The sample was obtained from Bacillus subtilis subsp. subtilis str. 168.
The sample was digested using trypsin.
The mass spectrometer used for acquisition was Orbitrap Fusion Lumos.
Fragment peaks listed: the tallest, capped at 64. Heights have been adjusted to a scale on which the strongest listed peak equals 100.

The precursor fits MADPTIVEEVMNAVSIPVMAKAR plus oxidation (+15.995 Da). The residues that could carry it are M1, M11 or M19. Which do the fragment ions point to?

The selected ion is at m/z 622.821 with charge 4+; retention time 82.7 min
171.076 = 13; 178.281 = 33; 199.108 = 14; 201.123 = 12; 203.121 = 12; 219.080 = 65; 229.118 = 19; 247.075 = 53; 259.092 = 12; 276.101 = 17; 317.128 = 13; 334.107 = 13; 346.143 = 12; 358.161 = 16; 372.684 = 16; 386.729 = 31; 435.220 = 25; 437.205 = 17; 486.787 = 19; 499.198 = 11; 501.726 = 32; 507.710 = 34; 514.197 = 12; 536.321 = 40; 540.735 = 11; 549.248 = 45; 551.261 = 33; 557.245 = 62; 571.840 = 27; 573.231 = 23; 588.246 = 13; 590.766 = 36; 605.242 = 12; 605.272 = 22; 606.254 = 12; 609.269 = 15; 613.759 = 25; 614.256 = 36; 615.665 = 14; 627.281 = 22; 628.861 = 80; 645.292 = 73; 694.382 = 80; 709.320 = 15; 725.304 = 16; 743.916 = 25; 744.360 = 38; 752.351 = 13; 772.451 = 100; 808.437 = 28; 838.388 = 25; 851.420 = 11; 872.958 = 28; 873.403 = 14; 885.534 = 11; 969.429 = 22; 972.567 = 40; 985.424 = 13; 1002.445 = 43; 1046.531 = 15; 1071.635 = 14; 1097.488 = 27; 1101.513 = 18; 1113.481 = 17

M1 accounts for b2+ at 219.080, b6+ at 645.292 and y13++ at 694.382, which M11 cannot do. Compatible with y12++ at 628.861, y13++ at 694.382 and y7+ at 772.451: M1. Not compatible: M19. The peptide is M(+15.99)ADPTIVEEVMNAVSIPVMAKAR, with the modification on M1.

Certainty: high
Ion assignments:
* 199.11 = PT internal
* 201.12 = SI internal
* 219.08 = b2+
* 229.12 = VE internal
* 259.09 = EE internal
* 317.13 = MNA internal
* 334.11 = b3+
* 358.16 = VEE internal
* 386.73 = y7++
* 486.79 = y9++
* 514.20 = b5-H2O+
* 536.32 = y10++
* 571.84 = y11++
* 627.28 = b6-H2O+
* 628.86 = y12++
* 645.29 = b6+
* 694.38 = y13++
* 743.92 = y14++
* 744.36 = b7+
* 772.45 = y7+
* 808.44 = y15++
* 872.96 = y16++
* 873.40 = b8+
* 885.53 = y8+
* 972.57 = y9+
* 1002.45 = b9+
* 1071.64 = y10+
* 1101.51 = b10+